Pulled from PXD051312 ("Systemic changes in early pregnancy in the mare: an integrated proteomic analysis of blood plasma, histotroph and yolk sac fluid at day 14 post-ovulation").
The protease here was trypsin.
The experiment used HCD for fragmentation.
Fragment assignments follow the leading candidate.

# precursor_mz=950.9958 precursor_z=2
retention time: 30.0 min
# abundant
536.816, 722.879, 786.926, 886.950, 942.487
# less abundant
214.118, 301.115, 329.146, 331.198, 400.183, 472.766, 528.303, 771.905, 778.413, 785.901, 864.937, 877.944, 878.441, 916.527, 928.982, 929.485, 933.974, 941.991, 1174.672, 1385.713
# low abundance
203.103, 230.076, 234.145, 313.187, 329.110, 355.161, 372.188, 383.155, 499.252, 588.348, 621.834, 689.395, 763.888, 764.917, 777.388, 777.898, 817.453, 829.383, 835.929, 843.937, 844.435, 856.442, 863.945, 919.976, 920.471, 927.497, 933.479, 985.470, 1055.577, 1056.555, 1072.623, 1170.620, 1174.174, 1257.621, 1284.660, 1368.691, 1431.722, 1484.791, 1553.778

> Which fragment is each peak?
y2 +SK at 234.15 | y3 +P at 331.20 | y5 +TR at 588.35 | y6 +T at 689.40 | y7 +Q at 817.45 | y8 +V at 916.53 | y9 +R at 1072.62 | y9^2+ at 536.82 | y14^2+ at 786.93 | y15^2+ +D at 844.44 | b2 +VN at 214.12 | b3 +D at 329.15 | b4 +A at 400.18 | b5 +V at 499.25 | b9 at 985.47 | b14^2+ at 785.90 | b16^2+ +PS at 877.94 | y3-18 at 313.19 | y9-17^2+ at 528.30 | y10-17 at 1170.62 | y11-17 at 1284.66 | y12-17 at 1385.71 | y13-17 at 1484.79 | y14-17^2+ at 778.41 | y15-17^2+ at 835.93 | b4-17 at 383.16 | b14-17 at 1553.78 | b14-17^2+ at 777.39 | a4 at 372.19 | prec-18^2+ at 941.99 | prec-17^2+ at 942.49 | int(TT) at 203.10 | int(ND) at 230.08 | int(NDA) at 301.12 | b16^2+ isotope at 878.44

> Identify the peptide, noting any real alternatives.
VNDAVTNDRVQTTRPSK
How sure: high

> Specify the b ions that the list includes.
b2, b3, b4, b5, b9, b14 and b16.

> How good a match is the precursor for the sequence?
+0.4 ppm, based on a calculated m/z of 950.9954.